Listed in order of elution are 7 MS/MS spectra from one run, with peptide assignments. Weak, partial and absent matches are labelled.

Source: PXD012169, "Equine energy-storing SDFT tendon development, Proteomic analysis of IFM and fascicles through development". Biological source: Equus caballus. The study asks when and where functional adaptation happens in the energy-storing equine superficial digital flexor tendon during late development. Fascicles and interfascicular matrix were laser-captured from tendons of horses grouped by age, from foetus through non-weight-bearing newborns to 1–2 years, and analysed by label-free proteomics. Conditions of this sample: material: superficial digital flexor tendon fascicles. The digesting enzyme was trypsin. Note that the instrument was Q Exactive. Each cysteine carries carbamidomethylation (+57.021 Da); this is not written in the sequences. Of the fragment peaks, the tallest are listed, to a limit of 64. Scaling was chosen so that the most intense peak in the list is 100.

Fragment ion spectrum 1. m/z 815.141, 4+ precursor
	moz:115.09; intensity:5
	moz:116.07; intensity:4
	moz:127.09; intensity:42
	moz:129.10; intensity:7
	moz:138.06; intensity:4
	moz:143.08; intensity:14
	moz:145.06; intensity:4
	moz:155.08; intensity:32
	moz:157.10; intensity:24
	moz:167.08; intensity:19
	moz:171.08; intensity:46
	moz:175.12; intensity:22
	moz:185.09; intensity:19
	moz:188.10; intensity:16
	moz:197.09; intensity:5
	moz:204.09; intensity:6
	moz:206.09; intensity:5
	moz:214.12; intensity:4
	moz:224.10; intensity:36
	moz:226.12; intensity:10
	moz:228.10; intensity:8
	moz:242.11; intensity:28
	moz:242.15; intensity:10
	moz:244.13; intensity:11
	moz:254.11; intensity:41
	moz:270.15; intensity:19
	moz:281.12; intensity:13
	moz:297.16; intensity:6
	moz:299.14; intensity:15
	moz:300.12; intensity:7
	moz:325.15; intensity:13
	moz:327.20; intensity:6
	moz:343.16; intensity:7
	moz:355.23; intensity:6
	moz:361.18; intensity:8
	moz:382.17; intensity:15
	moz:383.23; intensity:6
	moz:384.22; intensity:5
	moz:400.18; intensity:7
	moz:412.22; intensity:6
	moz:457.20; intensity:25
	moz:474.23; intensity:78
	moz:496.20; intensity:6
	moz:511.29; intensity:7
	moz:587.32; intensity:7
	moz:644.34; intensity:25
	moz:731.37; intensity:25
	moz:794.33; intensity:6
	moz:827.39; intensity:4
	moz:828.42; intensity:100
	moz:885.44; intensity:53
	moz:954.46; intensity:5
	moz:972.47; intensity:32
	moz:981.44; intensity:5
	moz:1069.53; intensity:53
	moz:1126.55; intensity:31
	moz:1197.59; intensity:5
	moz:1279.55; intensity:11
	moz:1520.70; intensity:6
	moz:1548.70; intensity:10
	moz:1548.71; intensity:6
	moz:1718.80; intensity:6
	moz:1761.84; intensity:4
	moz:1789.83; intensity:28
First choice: GPSGP[Oxidation]P[Oxidation]GPDGNKGEP[Oxidation]GVLGAP[Oxidation]GTAGPSGPSGLP[Oxidation]GER
Probability: 35%
Competing matches: GPSGPP[Oxidation]GP[Oxidation]DGNKGEP[Oxidation]GVLGAP[Oxidation]GTAGPSGPSGLP[Oxidation]GER, 35%
The peaks do not settle the modification site.
Assignments for the leading candidate: y1 175.12; y3 361.18; y4 474.23; y5 587.32; y6 644.34; y7 731.37; y8 828.42; y9 885.44; y10 972.47; y11 1069.53; y12 1126.55; y13 1197.59; b2 155.08; b3 242.11; b4 299.14; b9 794.33; b14 1279.55; b17 1548.70; b19 1718.80; b20 1789.83; y4-17 457.20; y10-18 954.46; b3-18 224.10; b4-18 281.12; a2 127.09; a3 214.12; a17 1520.70; a20 1761.84; int. GV-28 129.10; int. GP[Oxidation]-28 143.08; int. SG 145.06; int. GV 157.10; int. PS-18 167.08; int. GP[Oxidation] 171.08; int. PS 185.09; int. AGP 226.12; int. LGA 242.15; int. P[Oxidation]GV 270.15; int. GEP[Oxidation] 300.12; int. GVLG 327.20; int. AP[Oxidation]GT 343.16; int. P[Oxidation]GVL 383.23; int. P[Oxidation]GTAG 400.18; int. P[Oxidation]P[Oxidation]GPD 496.20; int. P[Oxidation]GVLGA 511.29

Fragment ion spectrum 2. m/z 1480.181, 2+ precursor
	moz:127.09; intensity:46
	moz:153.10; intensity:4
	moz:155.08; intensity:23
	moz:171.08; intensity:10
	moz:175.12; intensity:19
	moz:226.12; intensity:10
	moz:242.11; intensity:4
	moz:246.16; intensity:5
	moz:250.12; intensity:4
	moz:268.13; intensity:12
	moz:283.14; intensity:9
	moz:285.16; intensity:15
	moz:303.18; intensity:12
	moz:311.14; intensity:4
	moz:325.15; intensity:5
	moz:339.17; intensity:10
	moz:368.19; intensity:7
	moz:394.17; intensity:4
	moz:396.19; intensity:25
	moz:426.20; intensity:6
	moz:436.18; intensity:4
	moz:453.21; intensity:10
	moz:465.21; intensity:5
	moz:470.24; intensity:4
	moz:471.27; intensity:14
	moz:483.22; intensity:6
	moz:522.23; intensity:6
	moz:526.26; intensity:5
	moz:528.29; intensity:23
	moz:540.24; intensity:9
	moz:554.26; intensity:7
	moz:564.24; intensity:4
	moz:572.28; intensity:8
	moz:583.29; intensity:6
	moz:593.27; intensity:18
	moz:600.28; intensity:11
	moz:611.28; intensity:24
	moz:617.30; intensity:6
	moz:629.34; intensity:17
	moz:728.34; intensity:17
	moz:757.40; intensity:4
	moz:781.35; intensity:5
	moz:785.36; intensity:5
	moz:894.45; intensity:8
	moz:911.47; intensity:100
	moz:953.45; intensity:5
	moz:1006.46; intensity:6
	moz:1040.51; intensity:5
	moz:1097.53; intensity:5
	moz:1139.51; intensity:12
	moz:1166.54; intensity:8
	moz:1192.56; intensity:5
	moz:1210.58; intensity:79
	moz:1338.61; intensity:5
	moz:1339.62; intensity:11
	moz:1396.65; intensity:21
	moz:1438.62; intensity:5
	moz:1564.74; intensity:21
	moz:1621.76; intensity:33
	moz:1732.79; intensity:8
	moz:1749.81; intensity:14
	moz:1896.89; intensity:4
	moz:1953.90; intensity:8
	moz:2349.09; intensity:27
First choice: GPP[Oxidation]GASGAP[Oxidation]GPQGFQGPAGEP[Oxidation]GEPGQTGPAGAR
Probability: 70%
Assignments: y1 175.12; y2 246.16; y3 303.18; y5 471.27; y6 528.29; y7 629.34; y8 757.40; y10 911.47; y11 1040.51; y12 1097.53; y13 1210.58; y14 1339.62; y15 1396.65; y17 1564.74; y18 1621.76; y20 1896.89; y21 1953.90; y25 2349.09; b2 155.08; b3 268.13; b4 325.15; b5 396.19; b6 483.22; b7 540.24; b8 611.28; b10 781.35; b12 1006.46; b15 1338.61; y10-17 894.45; y13-18 1192.56; y19-17 1732.79; y25-17^2 1166.54; b3-18 250.12; b6-18 465.21; b7-18 522.23; b8-18 593.27; a2 127.09; a5 368.19; int. P[Oxidation]G 171.08; int. PQ 226.12; int. P[Oxidation]GA 242.11; int. GPQ 283.14; int. PP[Oxidation]GA 339.17; int. PP[Oxidation]GAS 426.20; int. P[Oxidation]GPQG 453.21; int. P[Oxidation]GPQGF 600.28

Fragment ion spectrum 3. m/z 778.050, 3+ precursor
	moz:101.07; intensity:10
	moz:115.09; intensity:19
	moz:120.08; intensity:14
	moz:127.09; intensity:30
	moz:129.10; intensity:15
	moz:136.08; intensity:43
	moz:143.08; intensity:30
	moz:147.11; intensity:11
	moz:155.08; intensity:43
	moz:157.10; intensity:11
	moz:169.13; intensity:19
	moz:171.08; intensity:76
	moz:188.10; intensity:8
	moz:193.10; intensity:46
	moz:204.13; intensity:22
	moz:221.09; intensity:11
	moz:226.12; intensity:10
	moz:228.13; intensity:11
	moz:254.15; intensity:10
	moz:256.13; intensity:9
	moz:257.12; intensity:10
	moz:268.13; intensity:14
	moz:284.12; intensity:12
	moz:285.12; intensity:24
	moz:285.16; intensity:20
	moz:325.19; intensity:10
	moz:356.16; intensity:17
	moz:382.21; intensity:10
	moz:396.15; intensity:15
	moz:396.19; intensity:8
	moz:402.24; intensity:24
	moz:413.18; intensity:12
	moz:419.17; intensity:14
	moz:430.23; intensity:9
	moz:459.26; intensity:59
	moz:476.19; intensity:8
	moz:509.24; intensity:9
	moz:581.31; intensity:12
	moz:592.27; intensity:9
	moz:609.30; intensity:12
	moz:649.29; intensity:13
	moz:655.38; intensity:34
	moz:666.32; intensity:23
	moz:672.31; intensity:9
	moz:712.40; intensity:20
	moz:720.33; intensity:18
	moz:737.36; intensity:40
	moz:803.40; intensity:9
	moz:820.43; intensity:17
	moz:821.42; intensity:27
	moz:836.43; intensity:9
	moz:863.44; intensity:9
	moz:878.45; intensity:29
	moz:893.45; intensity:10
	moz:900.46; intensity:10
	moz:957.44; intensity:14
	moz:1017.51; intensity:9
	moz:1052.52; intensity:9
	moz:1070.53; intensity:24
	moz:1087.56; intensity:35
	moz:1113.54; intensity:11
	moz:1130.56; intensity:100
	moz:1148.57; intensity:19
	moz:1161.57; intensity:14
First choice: unidentified

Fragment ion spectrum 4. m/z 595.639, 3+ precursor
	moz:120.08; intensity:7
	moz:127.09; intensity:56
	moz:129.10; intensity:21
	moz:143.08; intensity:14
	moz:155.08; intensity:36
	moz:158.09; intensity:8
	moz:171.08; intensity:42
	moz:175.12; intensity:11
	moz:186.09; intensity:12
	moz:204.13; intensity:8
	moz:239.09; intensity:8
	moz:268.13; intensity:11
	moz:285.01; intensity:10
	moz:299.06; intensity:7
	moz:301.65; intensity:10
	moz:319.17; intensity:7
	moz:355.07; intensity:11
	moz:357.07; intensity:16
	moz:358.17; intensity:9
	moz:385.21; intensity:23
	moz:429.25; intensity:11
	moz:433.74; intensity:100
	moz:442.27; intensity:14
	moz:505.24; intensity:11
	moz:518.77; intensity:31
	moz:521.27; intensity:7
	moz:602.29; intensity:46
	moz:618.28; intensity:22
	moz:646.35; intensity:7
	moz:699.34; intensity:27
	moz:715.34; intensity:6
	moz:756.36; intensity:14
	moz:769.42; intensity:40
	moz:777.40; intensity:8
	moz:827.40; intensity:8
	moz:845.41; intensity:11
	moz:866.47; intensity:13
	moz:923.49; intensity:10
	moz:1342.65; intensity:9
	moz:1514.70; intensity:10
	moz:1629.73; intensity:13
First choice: GPP[Oxidation]GPVGPP[Oxidation]GLAGPPGESGR
Probability: 65%
Assignments: y1 175.12; y3 319.17; y5 505.24; y6 602.29; y6^2 301.65; y7 699.34; y8 756.36; y9 827.40; b2 155.08; b3 268.13; b6 521.27; b10 845.41; y1-17 158.09; a2 127.09

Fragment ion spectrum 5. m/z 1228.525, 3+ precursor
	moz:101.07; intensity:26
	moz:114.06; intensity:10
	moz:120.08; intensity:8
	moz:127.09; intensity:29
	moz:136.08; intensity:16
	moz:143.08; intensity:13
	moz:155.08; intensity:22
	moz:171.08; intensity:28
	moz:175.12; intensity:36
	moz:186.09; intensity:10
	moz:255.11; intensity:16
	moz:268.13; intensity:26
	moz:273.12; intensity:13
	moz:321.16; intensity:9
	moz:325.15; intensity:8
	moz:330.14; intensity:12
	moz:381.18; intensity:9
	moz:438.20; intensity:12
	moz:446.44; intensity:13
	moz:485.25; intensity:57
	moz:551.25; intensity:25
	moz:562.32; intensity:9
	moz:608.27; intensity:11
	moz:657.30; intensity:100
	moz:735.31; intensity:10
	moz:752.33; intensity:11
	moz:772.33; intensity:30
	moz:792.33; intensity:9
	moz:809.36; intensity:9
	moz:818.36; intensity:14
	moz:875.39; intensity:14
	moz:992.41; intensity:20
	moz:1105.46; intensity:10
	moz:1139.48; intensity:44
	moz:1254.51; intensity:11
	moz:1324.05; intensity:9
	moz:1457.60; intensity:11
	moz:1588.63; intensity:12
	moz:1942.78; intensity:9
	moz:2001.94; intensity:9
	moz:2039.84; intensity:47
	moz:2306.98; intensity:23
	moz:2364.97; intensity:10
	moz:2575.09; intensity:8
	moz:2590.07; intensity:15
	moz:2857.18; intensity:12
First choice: GSQGSQGPAGPP[Oxidation]GP[Oxidation]P[Oxidation]GPP[Oxidation]GPP[Oxidation]GPSGGGYDFGYDGDFYR
Probability: 30%
Competing matches: GSQGSQGPAGP[Oxidation]P[Oxidation]GPP[Oxidation]GPP[Oxidation]GPP[Oxidation]GPSGGGYDFGYDGDFYR, 5%
The peaks do not settle the modification site.
Assignments for the leading candidate: y1 175.12; y3 485.25; y5 657.30; y6 772.33; y8 992.41; y9 1139.48; y10 1254.51; y14 1588.63; y18 1942.78; y19 2039.84; y21^2 1105.46; y22 2306.98; y25 2590.07; y26^2 1324.05; y28 2857.18; y29^2 1457.60; b3 273.12; b4 330.14; y2-17 321.16; b3-18 255.11; b9-18 752.33; b10-18 809.36; int. GP-28 127.09; int. P[Oxidation]G-28 143.08; int. GP 155.08; int. P[Oxidation]G 171.08; int. QG 186.09; int. GPP[Oxidation] 268.13; int. GPP[Oxidation]G 325.15; int. PP[Oxidation]GP[Oxidation] 381.18; int. P[Oxidation]GPP[Oxidation]G 438.20; int. PP[Oxidation]GP[Oxidation]P[Oxidation]G 551.25; Imm-Q 101.07; Imm-F 120.08; Imm-Y 136.08

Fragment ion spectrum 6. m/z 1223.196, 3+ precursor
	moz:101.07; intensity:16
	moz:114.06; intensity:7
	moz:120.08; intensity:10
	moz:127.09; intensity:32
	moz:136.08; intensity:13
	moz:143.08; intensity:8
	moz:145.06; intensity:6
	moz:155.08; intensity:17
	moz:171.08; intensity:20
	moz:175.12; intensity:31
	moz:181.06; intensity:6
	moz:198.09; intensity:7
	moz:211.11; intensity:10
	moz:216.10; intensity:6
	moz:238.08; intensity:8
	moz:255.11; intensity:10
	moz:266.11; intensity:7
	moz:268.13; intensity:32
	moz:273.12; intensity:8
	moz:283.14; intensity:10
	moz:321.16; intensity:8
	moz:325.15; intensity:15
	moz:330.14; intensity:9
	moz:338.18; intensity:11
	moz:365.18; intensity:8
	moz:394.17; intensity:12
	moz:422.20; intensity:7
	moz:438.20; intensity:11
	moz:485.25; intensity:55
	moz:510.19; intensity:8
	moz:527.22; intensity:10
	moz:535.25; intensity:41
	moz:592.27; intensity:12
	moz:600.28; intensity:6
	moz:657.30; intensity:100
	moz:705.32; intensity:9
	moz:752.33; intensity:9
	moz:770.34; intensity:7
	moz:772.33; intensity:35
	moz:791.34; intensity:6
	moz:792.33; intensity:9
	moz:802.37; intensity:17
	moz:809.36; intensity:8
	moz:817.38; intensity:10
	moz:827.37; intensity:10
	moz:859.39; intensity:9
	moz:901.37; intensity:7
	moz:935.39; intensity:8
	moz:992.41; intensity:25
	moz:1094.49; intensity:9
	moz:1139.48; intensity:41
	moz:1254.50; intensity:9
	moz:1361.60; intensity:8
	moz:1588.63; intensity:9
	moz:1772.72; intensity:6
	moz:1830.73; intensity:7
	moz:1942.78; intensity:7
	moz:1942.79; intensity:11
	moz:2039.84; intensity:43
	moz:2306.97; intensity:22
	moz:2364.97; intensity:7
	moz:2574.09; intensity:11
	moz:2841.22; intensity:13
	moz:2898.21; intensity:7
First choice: GSQGSQGPAGPP[Oxidation]GPP[Oxidation]GPP[Oxidation]GPP[Oxidation]GPSGGGYDFGYDGDFYR
Probability: 65%
Assignments: y1 175.12; y2 338.18; y3 485.25; y4 600.28; y5 657.30; y6 772.33; y7 935.39; y8 992.41; y9 1139.48; y10 1254.50; y14 1588.63; y16 1772.72; y18 1942.79; y19 2039.84; y22 2306.97; y25 2574.09; y28 2841.22; y29 2898.21; b2 145.06; b3 273.12; b4 330.14; b9 770.34; b10 827.37; b13 1094.49; b16 1361.60; y2-17 321.16; b3-18 255.11; b6-18 527.22; b9-18 752.33; b10-18 809.36; int. GP-28 127.09; int. P[Oxidation]G-28 143.08; int. GP 155.08; int. P[Oxidation]G 171.08; int. SQ-18 198.09; int. PP[Oxidation] 211.11; int. SQ 216.10; int. GPP[Oxidation] 268.13; int. QGP 283.14; int. GPP[Oxidation]G 325.15; int. PP[Oxidation]GP 365.18; int. P[Oxidation]GPP[Oxidation]G 438.20; int. PP[Oxidation]GPP[Oxidation]G 535.25; Imm-Q 101.07; Imm-F 120.08; Imm-Y 136.08

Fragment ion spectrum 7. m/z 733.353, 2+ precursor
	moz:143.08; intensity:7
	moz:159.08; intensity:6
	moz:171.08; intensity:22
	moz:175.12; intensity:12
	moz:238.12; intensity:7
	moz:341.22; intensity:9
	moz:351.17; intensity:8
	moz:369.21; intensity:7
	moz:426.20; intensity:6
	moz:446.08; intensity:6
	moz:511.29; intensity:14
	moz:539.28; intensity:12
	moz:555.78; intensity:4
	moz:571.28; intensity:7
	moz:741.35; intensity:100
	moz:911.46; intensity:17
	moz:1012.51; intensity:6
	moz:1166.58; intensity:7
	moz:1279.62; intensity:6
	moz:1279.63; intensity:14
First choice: GEP[Oxidation]GPTGLP[Oxidation]GPP[Oxidation]GER
Probability: 70%
Assignments: y1 175.12; y5 571.28; y7 741.35; y9 911.46; y10 1012.51; y12 1166.58; y13 1279.62; a2 159.08; int. P[Oxidation]G-28 143.08; int. P[Oxidation]G 171.08; int. PTGL 369.21; int. P[Oxidation]GPTG 426.20; int. P[Oxidation]GPTGL 539.28